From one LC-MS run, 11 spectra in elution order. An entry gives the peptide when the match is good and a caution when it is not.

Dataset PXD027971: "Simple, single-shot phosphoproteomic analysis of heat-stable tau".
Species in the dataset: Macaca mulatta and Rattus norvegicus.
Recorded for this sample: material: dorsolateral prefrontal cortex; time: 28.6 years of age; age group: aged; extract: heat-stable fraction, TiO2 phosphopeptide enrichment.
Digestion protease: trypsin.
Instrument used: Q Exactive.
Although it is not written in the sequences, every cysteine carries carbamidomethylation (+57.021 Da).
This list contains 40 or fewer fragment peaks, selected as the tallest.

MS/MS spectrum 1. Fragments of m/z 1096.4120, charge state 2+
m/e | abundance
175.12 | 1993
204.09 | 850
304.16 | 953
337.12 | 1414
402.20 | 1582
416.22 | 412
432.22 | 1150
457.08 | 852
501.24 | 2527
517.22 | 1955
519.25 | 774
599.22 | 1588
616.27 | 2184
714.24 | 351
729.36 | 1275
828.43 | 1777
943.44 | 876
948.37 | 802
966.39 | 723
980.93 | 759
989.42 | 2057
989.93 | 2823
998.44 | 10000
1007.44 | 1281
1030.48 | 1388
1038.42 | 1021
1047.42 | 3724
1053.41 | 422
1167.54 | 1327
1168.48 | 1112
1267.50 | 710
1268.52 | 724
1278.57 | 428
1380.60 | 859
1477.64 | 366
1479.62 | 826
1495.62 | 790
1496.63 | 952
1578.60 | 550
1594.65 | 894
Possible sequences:
  KASDDS[+79.9663]NEHSDVIDS[+79.9663]QER (prob. 98%)
Mods: phosphorylation on S6 and phosphorylation on S15 | Formula: C79H128N26O43P2 | Bonds covered: 7 of 17 | Measured neutral mass: 2190.809 Da | Order not fixed by the main ion series: K1-D4, S6-I13
Fragment annotation:
y1: 175.12
y2: 304.16
y3: 432.22
y4: 599.22
y5: 714.24
b4: 402.20
b5: 517.22
y4-H3PO4: 501.24
y5-H3PO4: 616.27
y6-H3PO4: 729.36
y7-H3PO4: 828.43
y8-H3PO4: 943.44
y9-H3PO4: 1030.48
y10-H3PO4: 1167.54
b9-H3PO4: 966.39
b10-H3PO4: 1053.41
b12-H3PO4: 1267.50
b13-H3PO4: 1380.60
b14-H3PO4: 1495.62
precursor-H3PO4++: 1047.42
b14-H3PO4 isotope: 1496.63

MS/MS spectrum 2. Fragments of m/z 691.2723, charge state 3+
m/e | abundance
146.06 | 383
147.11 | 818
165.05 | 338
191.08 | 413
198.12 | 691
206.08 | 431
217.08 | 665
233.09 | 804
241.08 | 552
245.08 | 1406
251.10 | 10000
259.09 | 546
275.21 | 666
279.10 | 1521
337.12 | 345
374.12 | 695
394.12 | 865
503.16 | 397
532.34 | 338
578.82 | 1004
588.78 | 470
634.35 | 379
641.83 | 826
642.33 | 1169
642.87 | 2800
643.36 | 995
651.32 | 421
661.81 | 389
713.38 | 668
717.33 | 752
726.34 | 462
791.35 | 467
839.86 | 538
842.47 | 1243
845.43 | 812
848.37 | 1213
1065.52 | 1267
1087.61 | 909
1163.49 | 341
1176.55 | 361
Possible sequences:
  DYDEEEQGYDS[+79.9663]EKEKK (prob. 99%)
Mods: phosphorylation on S11 | Formula: C83H123N20O40P | Bonds covered: 6 of 15 | Measured neutral mass: 2070.795 Da | Order not fixed by the main ion series: D1-Y2, E4-Q7, G8-E12, K13-E14
Fragment annotation:
y1: 147.11
y2: 275.21
y4: 532.34
y9: 1163.49
b2: 279.10
b3: 394.12
y7-H3PO4: 845.43
y9-H3PO4: 1065.52
y11-H3PO4++: 661.81
y12-H3PO4++: 726.34
y14-H3PO4++: 848.37
a2: 251.10
int. DE-CO: 217.08
int. EE-H2O: 241.08
int. DE: 245.08
int. EE: 259.09
int. DEE: 374.12
int. DEEE: 503.16

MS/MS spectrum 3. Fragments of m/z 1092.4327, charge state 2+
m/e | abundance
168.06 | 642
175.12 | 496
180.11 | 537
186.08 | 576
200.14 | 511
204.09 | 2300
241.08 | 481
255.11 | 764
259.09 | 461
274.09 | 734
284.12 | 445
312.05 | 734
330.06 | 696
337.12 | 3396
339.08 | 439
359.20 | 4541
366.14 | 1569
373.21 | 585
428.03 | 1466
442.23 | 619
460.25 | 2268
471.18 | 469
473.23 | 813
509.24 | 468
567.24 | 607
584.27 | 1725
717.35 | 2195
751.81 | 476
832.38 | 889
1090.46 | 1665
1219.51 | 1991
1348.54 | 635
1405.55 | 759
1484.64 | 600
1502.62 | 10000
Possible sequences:
  LSEGS[+79.9663]QPGEEEEDQETPSR (prob. 55%)
  LS[+79.9663]EGSQPGEEEEDQETPSR (prob. 40%)
Positional isomers that this scan does not fully resolve.
Measured neutral mass: 2182.851 Da
Fragment annotation, assuming the first:
y1: 175.12
y3: 359.20
y4: 460.25
y6: 717.35
y7: 832.38
y9: 1090.46
y10: 1219.51
y11: 1348.54
y12: 1405.55
y13: 1502.62
y13++: 751.81
b6-H3PO4: 584.27
int. EE-H2O: 241.08
int. EE: 259.09
int. PGE: 284.12

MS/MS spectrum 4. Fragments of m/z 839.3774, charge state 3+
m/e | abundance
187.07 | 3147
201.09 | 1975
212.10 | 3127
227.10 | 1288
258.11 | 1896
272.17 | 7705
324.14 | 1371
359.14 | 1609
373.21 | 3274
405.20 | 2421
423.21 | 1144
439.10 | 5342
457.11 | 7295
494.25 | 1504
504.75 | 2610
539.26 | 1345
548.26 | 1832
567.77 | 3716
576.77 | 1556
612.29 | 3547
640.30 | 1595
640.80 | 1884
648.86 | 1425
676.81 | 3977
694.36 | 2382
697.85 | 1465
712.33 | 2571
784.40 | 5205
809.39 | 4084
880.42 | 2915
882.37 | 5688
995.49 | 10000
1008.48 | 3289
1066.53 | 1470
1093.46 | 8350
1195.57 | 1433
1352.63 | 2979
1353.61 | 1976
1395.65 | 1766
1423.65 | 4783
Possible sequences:
  REHASIDAQSGAEAPNPSTSAS[+79.9663]PR (prob. 80%)
  REHASIDAQSGAEAPNPSTS[+79.9663]ASPR (prob. 10%)
  REHASIDAQSGAEAPNPST[+79.9663]SASPR (prob. 5%)
Positional isomers that this scan does not fully resolve.
Measured neutral mass: 2515.110 Da
Fragment annotation, assuming the first:
y2: 272.17
y8: 882.37
y10: 1093.46
b3: 423.21
b4: 494.25
b6: 694.36
b7: 809.39
b7++: 405.20
b8: 880.42
b9: 1008.48
b9++: 504.75
b10++: 548.26
b11++: 576.77
b12++: 612.29
b13: 1352.63
b13++: 676.81
b14: 1423.65
b14++: 712.33
y8-H3PO4: 784.40
y10-H3PO4: 995.49
y11-H3PO4: 1066.53
y12-H3PO4: 1195.57
b10-H2O++: 539.26
b11-H2O++: 567.77
int. DA: 187.07
int. AE: 201.09
int. PN: 212.10
int. GAE: 258.11

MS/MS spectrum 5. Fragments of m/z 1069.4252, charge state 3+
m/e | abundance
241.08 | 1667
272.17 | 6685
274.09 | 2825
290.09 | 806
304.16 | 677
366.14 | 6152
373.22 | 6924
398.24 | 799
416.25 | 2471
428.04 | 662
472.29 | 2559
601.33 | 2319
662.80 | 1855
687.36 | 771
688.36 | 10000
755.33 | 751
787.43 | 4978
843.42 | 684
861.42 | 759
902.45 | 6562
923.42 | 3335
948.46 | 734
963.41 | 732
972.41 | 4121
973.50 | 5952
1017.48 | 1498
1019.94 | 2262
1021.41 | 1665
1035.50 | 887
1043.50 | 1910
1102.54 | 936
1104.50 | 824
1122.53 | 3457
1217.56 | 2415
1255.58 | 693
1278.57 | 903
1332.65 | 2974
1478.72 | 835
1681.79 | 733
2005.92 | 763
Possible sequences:
  KVTSPSSSSSSSSSDS[+79.9663]ES[+79.9663]DDEADVSEVTPR (prob. 20%)
  KVTSPSSSSSSSSS[+79.9663]DSES[+79.9663]DDEADVSEVTPR (prob. 20%)
  KVTSPSSSSSSSSS[+79.9663]DS[+79.9663]ESDDEADVSEVTPR (prob. 15%)
  KVTSPSSSSSSSS[+79.9663]SDSES[+79.9663]DDEADVSEVTPR (prob. 15%)
Positional isomers that this scan does not fully resolve.
Measured neutral mass: 3205.254 Da
Fragment annotation, assuming the first:
y2: 272.17
y3: 373.22
y4: 472.29
y5: 601.33
y6: 688.36
y7: 787.43
y8: 902.45
y9: 973.50
y10: 1102.54
y11: 1217.56
b4: 416.25
b7: 687.36
b9: 861.42
b10: 948.46
b11: 1035.50
b12: 1122.53
b4-H2O: 398.24
b9-H2O: 843.42
b11-H2O: 1017.48
b12-H2O: 1104.50
b14-H2O: 1278.57

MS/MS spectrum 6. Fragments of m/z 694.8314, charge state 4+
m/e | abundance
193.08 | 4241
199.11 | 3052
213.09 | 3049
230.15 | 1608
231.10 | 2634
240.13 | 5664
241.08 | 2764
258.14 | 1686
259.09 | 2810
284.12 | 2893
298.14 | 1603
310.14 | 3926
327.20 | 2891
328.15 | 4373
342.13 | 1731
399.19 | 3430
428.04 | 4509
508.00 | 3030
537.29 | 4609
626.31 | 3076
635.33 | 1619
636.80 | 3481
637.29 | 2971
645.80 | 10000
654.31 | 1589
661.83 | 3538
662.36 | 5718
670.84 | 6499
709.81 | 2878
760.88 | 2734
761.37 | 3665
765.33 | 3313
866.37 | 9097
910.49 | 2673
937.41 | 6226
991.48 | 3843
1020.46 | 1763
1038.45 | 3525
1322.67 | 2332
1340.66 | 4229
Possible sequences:
  EKKPAEQVEETAPTEATATKEEEGSS (prob. 90%)
Mods: none | Formula: C114H186N30O50 | Bonds covered: 9 of 25 | Measured neutral mass: 2775.296 Da | Order not fixed by the main ion series: E1-K2, K3-V8, E9-T11, P13-A16, K20-G24
Fragment annotation:
y2: 193.08
y7: 765.33
y8: 866.37
y9: 937.41
y10: 1038.45
b2: 258.14
b8: 910.49
b11++: 635.33
b12: 1340.66
b12++: 670.84
y10-H2O: 1020.46
y14-H2O++: 709.81
b2-H2O: 240.13
b11-H2O++: 626.31
b12-H2O: 1322.67
b12-H2O++: 661.83
b14-H2O++: 760.88
b14-NH3++: 761.37
a2: 230.15
int. PT: 199.11
int. ET-H2O: 213.09
int. ET: 231.10
int. EE-H2O: 241.08
int. EE: 259.09
int. PAE: 298.14
int. PTE-H2O: 310.14
int. PTE: 328.15
int. ETAP: 399.19
int. PAEQVE: 654.31

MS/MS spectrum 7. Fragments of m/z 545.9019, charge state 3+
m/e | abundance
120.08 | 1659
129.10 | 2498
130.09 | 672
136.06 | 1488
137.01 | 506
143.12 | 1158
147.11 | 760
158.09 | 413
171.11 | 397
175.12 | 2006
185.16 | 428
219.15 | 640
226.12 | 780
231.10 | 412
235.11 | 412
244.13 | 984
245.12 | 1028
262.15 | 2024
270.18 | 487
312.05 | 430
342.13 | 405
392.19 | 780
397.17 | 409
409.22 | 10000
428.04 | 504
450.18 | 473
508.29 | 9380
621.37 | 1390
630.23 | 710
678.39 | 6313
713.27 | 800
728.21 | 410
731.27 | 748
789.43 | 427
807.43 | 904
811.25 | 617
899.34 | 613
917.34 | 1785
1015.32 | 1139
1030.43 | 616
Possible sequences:
  DKS[+79.9663]DSDTEGLVFSR (prob. 50%)
  DKSDS[+79.9663]DTEGLVFSR (prob. 45%)
Positional isomers that this scan does not fully resolve.
Measured neutral mass: 1634.684 Da
Fragment annotation, assuming the first:
y1: 175.12
y2: 262.15
y3: 409.22
y4: 508.29
y5: 621.37
y6: 678.39
y7: 807.43
b2: 244.13
b6: 728.21
b9: 1015.32
y1-NH3: 158.09
y2-NH3: 245.12
y3-NH3: 392.19
y7-H2O: 789.43
b2-H2O: 226.12
b6-H3PO4: 630.23
b7-H2O: 811.25
b9-H3PO4: 917.34
b10-H3PO4: 1030.43
int. GL-CO: 143.12
int. GL: 171.11
int. TE: 231.10
int. FS: 235.11
int. GLV: 270.18
Imm-F: 120.08

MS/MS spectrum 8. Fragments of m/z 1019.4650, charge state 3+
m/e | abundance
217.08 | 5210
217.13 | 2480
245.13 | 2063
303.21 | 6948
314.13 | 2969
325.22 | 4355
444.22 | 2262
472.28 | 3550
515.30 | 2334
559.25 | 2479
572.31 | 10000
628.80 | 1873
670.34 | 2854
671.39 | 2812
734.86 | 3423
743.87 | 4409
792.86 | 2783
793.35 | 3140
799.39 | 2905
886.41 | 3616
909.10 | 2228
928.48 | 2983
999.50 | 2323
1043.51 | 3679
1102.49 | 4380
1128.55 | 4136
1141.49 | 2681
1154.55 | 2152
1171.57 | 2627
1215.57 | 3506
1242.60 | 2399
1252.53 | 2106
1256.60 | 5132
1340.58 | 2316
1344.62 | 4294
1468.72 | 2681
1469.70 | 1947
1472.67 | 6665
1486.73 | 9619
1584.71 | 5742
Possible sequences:
  SEPVKEESSELEQPFAQDTSS[+79.9663]VGPDRK (prob. 45%)
  SEPVKEESSELEQPFAQDTS[+79.9663]SVGPDRK (prob. 40%)
  SEPVKEESSELEQPFAQDT[+79.9663]SSVGPDRK (prob. 15%)
Positional isomers that this scan does not fully resolve.
Measured neutral mass: 3055.373 Da
Fragment annotation, assuming the first:
y2: 303.21
y4: 515.30
y5: 572.31
y10: 1141.49
y12: 1340.58
y14: 1584.71
y14++: 792.86
b2: 217.08
b3: 314.13
b6: 670.34
b7: 799.39
b8: 886.41
b10: 1102.49
b11: 1215.57
b12: 1344.62
b13: 1472.67
y9-H3PO4: 928.48
y10-H3PO4: 1043.51
y11-H3PO4: 1171.57
y11-NH3: 1252.53
y12-H3PO4: 1242.60
y14-H3PO4: 1486.73
y14-H3PO4++: 743.87
int. PF-CO: 217.13
int. PF: 245.13
int. PVK: 325.22
y14++ isotope: 793.35

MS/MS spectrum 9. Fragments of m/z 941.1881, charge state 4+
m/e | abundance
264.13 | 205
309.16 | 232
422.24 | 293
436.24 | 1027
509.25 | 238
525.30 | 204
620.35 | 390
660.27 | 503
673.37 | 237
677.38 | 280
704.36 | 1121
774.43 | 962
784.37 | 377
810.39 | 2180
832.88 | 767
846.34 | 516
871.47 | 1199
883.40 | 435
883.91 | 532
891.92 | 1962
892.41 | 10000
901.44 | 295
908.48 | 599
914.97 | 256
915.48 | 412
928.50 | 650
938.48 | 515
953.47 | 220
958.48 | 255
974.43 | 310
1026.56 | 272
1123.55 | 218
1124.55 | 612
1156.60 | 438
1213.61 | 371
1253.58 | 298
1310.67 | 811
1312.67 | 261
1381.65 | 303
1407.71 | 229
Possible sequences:
  EKVVS[+79.9663]PPATPDNPADS[+79.9663]PAPGPLGPPGPMGPPGPPGPPR (prob. 50%)
  EKVVS[+79.9663]PPAT[+79.9663]PDNPADSPAPGPLGPPGPMGPPGPPGPPR (prob. 25%)
  EKVVSPPAT[+79.9663]PDNPADS[+79.9663]PAPGPLGPPGPMGPPGPPGPPR (prob. 15%)
Positional isomers that this scan does not fully resolve.
Measured neutral mass: 3760.723 Da
Fragment annotation, assuming the first:
y6: 620.35
y7: 677.38
y8: 774.43
y9: 871.47
y9++: 436.24
y10: 928.50
y12: 1156.60
y13: 1213.61
y14: 1310.67
y15: 1407.71
y15++: 704.36
y20++: 914.97
b5-H3PO4: 525.30
int. GPPG: 309.16
int. PGPLG: 422.24
y20++ isotope: 915.48

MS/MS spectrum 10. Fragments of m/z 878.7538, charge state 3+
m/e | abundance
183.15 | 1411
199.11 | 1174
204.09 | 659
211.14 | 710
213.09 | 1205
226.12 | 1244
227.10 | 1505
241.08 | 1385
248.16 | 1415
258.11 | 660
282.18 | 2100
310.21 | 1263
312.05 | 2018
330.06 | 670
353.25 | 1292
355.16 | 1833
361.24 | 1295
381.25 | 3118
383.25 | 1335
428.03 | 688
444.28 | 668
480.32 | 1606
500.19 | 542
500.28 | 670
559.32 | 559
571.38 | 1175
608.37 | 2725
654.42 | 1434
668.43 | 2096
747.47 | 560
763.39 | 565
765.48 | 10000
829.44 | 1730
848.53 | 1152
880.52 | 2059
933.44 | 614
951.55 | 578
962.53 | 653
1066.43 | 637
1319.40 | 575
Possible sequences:
  APLVVQPEQTAS[+79.9663]EEET[+79.9663]PPPLLTK (prob. 65%)
  APLVVQPEQT[+79.9663]ASEEET[+79.9663]PPPLLTK (prob. 25%)
  APLVVQPEQT[+79.9663]AS[+79.9663]EEETPPPLLTK (prob. 5%)
Positional isomers that this scan does not fully resolve.
Measured neutral mass: 2633.240 Da
Fragment annotation, assuming the first:
y2: 248.16
y3: 361.24
y5: 571.38
y6: 668.43
y7: 765.48
y7++: 383.25
b3: 282.18
b4: 381.25
b5: 480.32
b6: 608.37
b9: 962.53
y7-H2O: 747.47
y8-H3PO4: 848.53
a4: 353.25
int. PL-CO: 183.15
int. PE-CO: 199.11
int. PL: 211.14
int. QP: 226.12
int. PE: 227.10
int. EQ: 258.11
int. PLV: 310.21
int. QPE: 355.16

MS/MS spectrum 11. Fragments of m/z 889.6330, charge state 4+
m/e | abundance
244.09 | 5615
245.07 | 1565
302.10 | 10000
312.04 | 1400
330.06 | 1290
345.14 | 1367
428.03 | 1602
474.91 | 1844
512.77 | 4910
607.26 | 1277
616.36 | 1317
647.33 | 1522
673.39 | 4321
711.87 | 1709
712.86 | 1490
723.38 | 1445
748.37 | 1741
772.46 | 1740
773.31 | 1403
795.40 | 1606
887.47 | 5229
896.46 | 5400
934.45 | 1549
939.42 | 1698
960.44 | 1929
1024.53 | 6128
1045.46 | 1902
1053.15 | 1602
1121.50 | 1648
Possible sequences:
  GEDAGMS[+79.9663]SEDDGLPRS[+79.9663]PPEMSLLHDVGPGTTIK (prob. 25%)
  GEDAGMSS[+79.9663]EDDGLPRS[+79.9663]PPEMSLLHDVGPGTTIK (prob. 25%)
Positional isomers that this scan does not fully resolve.
Measured neutral mass: 3554.503 Da
Fragment annotation, assuming the first:
y6: 616.36
y7: 673.39
y8: 772.46
y9: 887.47
y10: 1024.53
y10++: 512.77
y17++: 896.46
b3: 302.10
int. DAG: 244.09
int. ED: 245.07